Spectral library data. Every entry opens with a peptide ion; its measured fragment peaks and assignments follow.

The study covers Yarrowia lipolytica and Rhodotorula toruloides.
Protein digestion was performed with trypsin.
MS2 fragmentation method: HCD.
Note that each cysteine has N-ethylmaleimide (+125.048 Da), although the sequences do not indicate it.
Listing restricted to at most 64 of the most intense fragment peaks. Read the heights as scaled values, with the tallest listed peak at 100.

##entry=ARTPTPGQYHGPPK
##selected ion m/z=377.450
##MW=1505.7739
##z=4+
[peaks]
• <mz>1436.2960</mz><i>5.5</i>
• <mz>934.9444</mz><i>5.6</i>
• <mz>883.4450</mz><i>18.8</i> "y8+"
• <mz>698.3630</mz><i>7.3</i> "y6+"
• <mz>657.3428</mz><i>7.3</i>
• <mz>640.2896</mz><i>7.3</i>
• <mz>543.2301</mz><i>7.3</i>
• <mz>527.2914</mz><i>9.7</i> "b5+"
• <mz>490.7497</mz><i>36.6</i> "y9++"
• <mz>486.2094</mz><i>5.5</i> "int. GQYH"
• <mz>482.2246</mz><i>4.5</i>
• <mz>442.2254</mz><i>9.4</i> "y8++"
• <mz>404.6992</mz><i>5.0</i>
• <mz>398.2390</mz><i>20.6</i> "y4+"
• <mz>395.2393</mz><i>58.2</i>
• <mz>358.9519</mz><i>52.1</i>
• <mz>358.9021</mz><i>22.7</i>
• <mz>355.9246</mz><i>6.9</i>
• <mz>355.1855</mz><i>7.4</i>
• <mz>345.2419</mz><i>17.6</i>
• <mz>341.2169</mz><i>18.9</i> "y3+"
• <mz>334.9464</mz><i>10.8</i>
• <mz>329.1917</mz><i>42.4</i> "b3+"
• <mz>325.9413</mz><i>19.2</i>
• <mz>316.9493</mz><i>84.8</i>
• <mz>316.9099</mz><i>16.8</i>
• <mz>314.9556</mz><i>32.2</i>
• <mz>312.1305</mz><i>7.3</i>
• <mz>311.1779</mz><i>5.4</i> "b3-H2O+"
• <mz>301.1972</mz><i>7.6</i> "a3+"
• <mz>299.0717</mz><i>4.5</i>
• <mz>298.9462</mz><i>100.0</i>
• <mz>296.9866</mz><i>4.6</i>
• <mz>296.9491</mz><i>80.3</i>
• <mz>294.9542</mz><i>6.9</i>
• <mz>285.1666</mz><i>6.2</i>
• <mz>283.1385</mz><i>6.9</i> "int. PGQ"
• <mz>280.9514</mz><i>4.5</i>
• <mz>256.9426</mz><i>5.8</i>
• <mz>244.1647</mz><i>8.6</i> "y2+"
• <mz>241.1466</mz><i>54.3</i>
• <mz>239.1273</mz><i>4.9</i>
• <mz>236.9765</mz><i>14.1</i>
• <mz>236.9452</mz><i>4.6</i>
• <mz>234.9849</mz><i>4.4</i>
• <mz>228.1442</mz><i>12.9</i> "b2+"
• <mz>226.1537</mz><i>4.3</i> "y2-H2O+"
• <mz>211.1181</mz><i>13.5</i> "b2-NH3+"
• <mz>199.6280</mz><i>27.8</i>
• <mz>181.7590</mz><i>3.8</i>
• <mz>179.8000</mz><i>3.8</i>
• <mz>178.3245</mz><i>19.3</i>
• <mz>171.1124</mz><i>4.9</i> "y3++"
• <mz>155.0807</mz><i>6.0</i>
• <mz>152.7621</mz><i>3.7</i>
• <mz>148.5546</mz><i>3.6</i>
• <mz>147.1125</mz><i>8.1</i> "y1+"
• <mz>136.0750</mz><i>7.9</i> "Imm-Y"
• <mz>130.0857</mz><i>4.1</i> "y1-NH3+"
• <mz>129.1014</mz><i>8.4</i> "y1-H2O+"
• <mz>127.0859</mz><i>8.3</i>
• <mz>126.1268</mz><i>6.7</i>
• <mz>120.0802</mz><i>3.6</i>
• <mz>110.0703</mz><i>14.3</i> "Imm-H"
Conf.: very high

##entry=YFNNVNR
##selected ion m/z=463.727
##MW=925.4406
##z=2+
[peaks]
• <mz>774.3527</mz><i>3.3</i>
• <mz>763.3843</mz><i>36.6</i> "y6+"
• <mz>756.2510</mz><i>1.2</i>
• <mz>746.3575</mz><i>7.4</i> "y6-NH3+"
• <mz>737.4307</mz><i>4.8</i>
• <mz>640.3777</mz><i>7.2</i>
• <mz>627.2842</mz><i>4.3</i>
• <mz>616.3162</mz><i>100.0</i> "y5+"
• <mz>616.2272</mz><i>1.7</i>
• <mz>599.2896</mz><i>13.0</i> "y5-NH3+"
• <mz>587.3436</mz><i>2.4</i>
• <mz>582.2621</mz><i>2.3</i>
• <mz>543.3242</mz><i>1.3</i>
• <mz>502.2736</mz><i>16.0</i> "y4+"
• <mz>494.2052</mz><i>1.1</i>
• <mz>485.2468</mz><i>2.0</i> "y4-NH3+"
• <mz>455.2141</mz><i>3.1</i> "prec-NH3++"
• <mz>442.2773</mz><i>2.3</i>
• <mz>441.2167</mz><i>1.8</i>
• <mz>432.7039</mz><i>1.9</i>
• <mz>425.1803</mz><i>1.6</i> "b3+"
• <mz>388.2302</mz><i>7.3</i> "y3+"
• <mz>382.1959</mz><i>2.9</i> "y6++"
• <mz>373.6837</mz><i>1.4</i> "y6-NH3++"
• <mz>369.2188</mz><i>27.9</i>
• <mz>365.1690</mz><i>2.1</i>
• <mz>360.2139</mz><i>1.0</i>
• <mz>328.1612</mz><i>1.7</i> "int. NNV"
• <mz>320.6927</mz><i>3.6</i>
• <mz>311.1389</mz><i>10.9</i> "b2+"
• <mz>291.6349</mz><i>1.1</i>
• <mz>289.1615</mz><i>7.8</i> "y2+"
• <mz>283.1438</mz><i>58.2</i> "a2+"
• <mz>272.1346</mz><i>2.2</i> "y2-NH3+"
• <mz>262.1183</mz><i>2.5</i> "int. FN"
• <mz>229.0927</mz><i>2.2</i> "int. NN"
• <mz>189.0869</mz><i>1.3</i>
• <mz>187.1072</mz><i>1.5</i>
• <mz>175.1184</mz><i>5.3</i> "y1+"
• <mz>161.0918</mz><i>1.0</i>
• <mz>147.0435</mz><i>1.7</i>
• <mz>136.0751</mz><i>69.6</i> "Imm-Y"
• <mz>129.1017</mz><i>1.1</i>
• <mz>120.0802</mz><i>18.9</i> "Imm-F"
• <mz>119.0486</mz><i>1.3</i>
Conf.: very high

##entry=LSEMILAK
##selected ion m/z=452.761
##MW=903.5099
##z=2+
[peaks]
• <mz>801.4133</mz><i>7.7</i>
• <mz>791.4315</mz><i>100.0</i> "y7+"
• <mz>790.4069</mz><i>7.3</i>
• <mz>773.4180</mz><i>9.2</i> "y7-H2O+"
• <mz>772.4020</mz><i>1.3</i>
• <mz>704.4002</mz><i>54.3</i> "y6+"
• <mz>689.3890</mz><i>4.0</i>
• <mz>686.3869</mz><i>4.1</i> "y6-H2O+"
• <mz>675.3813</mz><i>1.6</i>
• <mz>661.3622</mz><i>13.9</i>
• <mz>645.3273</mz><i>2.7</i>
• <mz>627.3116</mz><i>1.8</i>
• <mz>575.3575</mz><i>15.3</i> "y5+"
• <mz>574.2927</mz><i>3.9</i> "b5+"
• <mz>558.2934</mz><i>1.8</i>
• <mz>556.2845</mz><i>2.1</i> "b5-H2O+"
• <mz>546.2960</mz><i>2.2</i> "a5+"
• <mz>532.2473</mz><i>2.6</i>
• <mz>530.3025</mz><i>3.6</i>
• <mz>513.2792</mz><i>1.5</i>
• <mz>491.2624</mz><i>2.0</i>
• <mz>487.2560</mz><i>1.7</i> "int. EMIL"
• <mz>474.2917</mz><i>2.0</i>
• <mz>471.1907</mz><i>1.7</i>
• <mz>461.2053</mz><i>8.7</i> "b4+"
• <mz>445.2094</mz><i>1.5</i>
• <mz>444.3160</mz><i>7.1</i> "y4+"
• <mz>443.7142</mz><i>9.6</i>
• <mz>443.2060</mz><i>2.9</i>
• <mz>433.2112</mz><i>1.9</i> "a4+"
• <mz>402.2453</mz><i>4.0</i>
• <mz>374.1736</mz><i>4.5</i> "int. EMI"
• <mz>358.2163</mz><i>2.2</i> "int. MIL"
• <mz>356.1620</mz><i>1.3</i> "int. EMI-H2O"
• <mz>348.1212</mz><i>6.2</i> "int. SEM"
• <mz>331.2324</mz><i>14.6</i> "y3+"
• <mz>330.1638</mz><i>1.8</i> "b3+"
• <mz>312.1544</mz><i>5.1</i> "b3-H2O+"
• <mz>305.1800</mz><i>3.4</i>
• <mz>289.1610</mz><i>1.8</i>
• <mz>261.0905</mz><i>1.4</i> "int. EM"
• <mz>246.1811</mz><i>1.6</i>
• <mz>245.1310</mz><i>1.8</i> "int. MI"
• <mz>243.1326</mz><i>3.5</i>
• <mz>226.0811</mz><i>1.3</i>
• <mz>218.1485</mz><i>10.3</i> "y2+"
• <mz>217.0802</mz><i>2.7</i> "int. SE"
• <mz>215.1375</mz><i>7.1</i>
• <mz>201.1218</mz><i>19.2</i> "b2+"
• <mz>201.1040</mz><i>1.3</i>
• <mz>199.0699</mz><i>1.7</i> "int. SE-H2O"
• <mz>189.0860</mz><i>1.8</i> "int. SE-CO"
• <mz>187.1431</mz><i>4.8</i>
• <mz>183.1111</mz><i>3.7</i> "b2-H2O+"
• <mz>178.3250</mz><i>2.6</i>
• <mz>175.1178</mz><i>1.3</i>
• <mz>173.1270</mz><i>23.2</i> "a2+"
• <mz>159.0903</mz><i>3.9</i>
• <mz>155.1171</mz><i>2.8</i>
• <mz>147.1113</mz><i>7.5</i> "y1+"
• <mz>136.0747</mz><i>1.2</i>
• <mz>130.0847</mz><i>3.5</i> "y1-NH3+"
• <mz>129.1011</mz><i>4.5</i> "y1-H2O+"
• <mz>125.1059</mz><i>3.0</i>
Conf.: very high